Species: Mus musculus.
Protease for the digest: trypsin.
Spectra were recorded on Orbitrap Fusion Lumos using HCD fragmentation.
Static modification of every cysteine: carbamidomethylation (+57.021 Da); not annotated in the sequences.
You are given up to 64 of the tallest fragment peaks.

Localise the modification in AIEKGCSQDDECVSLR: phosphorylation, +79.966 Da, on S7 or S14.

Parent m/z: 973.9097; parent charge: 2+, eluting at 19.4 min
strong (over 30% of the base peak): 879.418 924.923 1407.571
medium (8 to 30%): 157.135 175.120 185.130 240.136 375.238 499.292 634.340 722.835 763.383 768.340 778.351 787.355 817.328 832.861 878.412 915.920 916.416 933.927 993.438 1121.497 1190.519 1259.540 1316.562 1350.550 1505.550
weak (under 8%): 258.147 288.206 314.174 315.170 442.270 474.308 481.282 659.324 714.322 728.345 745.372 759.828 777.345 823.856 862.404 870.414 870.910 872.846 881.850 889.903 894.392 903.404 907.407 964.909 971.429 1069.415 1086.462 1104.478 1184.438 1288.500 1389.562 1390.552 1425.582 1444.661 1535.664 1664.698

The peptide is AIEKGCS(+79.97)QDDECVSLR, with the modification on S7. With the modification on S7 there is a fit to y3 at 375.238, y6 at 763.383 and y7 at 878.412; with it on S14 there is not.

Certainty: 99%
Peak labels: y1 175.12 | y2 288.21 | y3 375.24 | y4 474.31 | y5 634.34 | y6 763.38 | y7 878.41 | y8 993.44 | y9 1121.50 | y10 1288.50 | y12 1505.55 | y13^2 817.33 | y14^2 881.85 | b2 185.13 | b3 314.17 | b4 442.27 | b5 499.29 | b6 659.32 | b9 1069.42 | b10 1184.44 | y6-18 745.37 | y9-17 1104.48 | y10-98 1190.52 | y11-98 1350.55 | y12-98 1407.57 | y13-98 1535.66 | y13-98^2 768.34 | y14-98^2 832.86 | y14-18^2 872.85 | b5-18 481.28 | b7-98 728.35 | b9-98 971.43 | b10-98 1086.46 | a2 157.14 | parent-98^2 924.92 | parent-18^2 964.91 | int. EK-18 240.14 | int. EK 258.15 | int. EKG 315.17